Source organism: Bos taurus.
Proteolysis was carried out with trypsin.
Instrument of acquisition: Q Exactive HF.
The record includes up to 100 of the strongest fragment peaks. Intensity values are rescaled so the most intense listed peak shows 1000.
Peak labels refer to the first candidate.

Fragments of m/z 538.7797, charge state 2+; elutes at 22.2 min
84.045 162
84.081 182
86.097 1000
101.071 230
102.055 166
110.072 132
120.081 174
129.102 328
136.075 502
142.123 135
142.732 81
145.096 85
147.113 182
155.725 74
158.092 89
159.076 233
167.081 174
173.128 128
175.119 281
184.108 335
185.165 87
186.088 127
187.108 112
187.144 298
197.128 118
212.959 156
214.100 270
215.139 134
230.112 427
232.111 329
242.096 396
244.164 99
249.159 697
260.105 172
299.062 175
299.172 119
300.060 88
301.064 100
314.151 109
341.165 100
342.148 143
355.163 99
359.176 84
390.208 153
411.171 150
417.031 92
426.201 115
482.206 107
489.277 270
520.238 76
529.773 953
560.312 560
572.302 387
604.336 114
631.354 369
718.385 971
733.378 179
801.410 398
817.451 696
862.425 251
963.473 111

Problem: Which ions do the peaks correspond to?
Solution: 175.12 y1 | 390.21 y3 | 489.28 y4 | 560.31 y5 | 631.35 y6 | 718.39 y7 | 817.45 y8 | 260.11 b2 | 359.18 b3 | 158.09 y1-NH3 | 242.10 b2-H2O | 341.17 b3-H2O | 342.15 b3-NH3 | 101.07 a1 | 232.11 a2 | 529.77 precursor-H2O²⁺ | 230.11 internal SAA | 299.17 internal AVQ | 84.05 Imm-Q-NH3

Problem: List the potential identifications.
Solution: QMVSAAVQSR 99%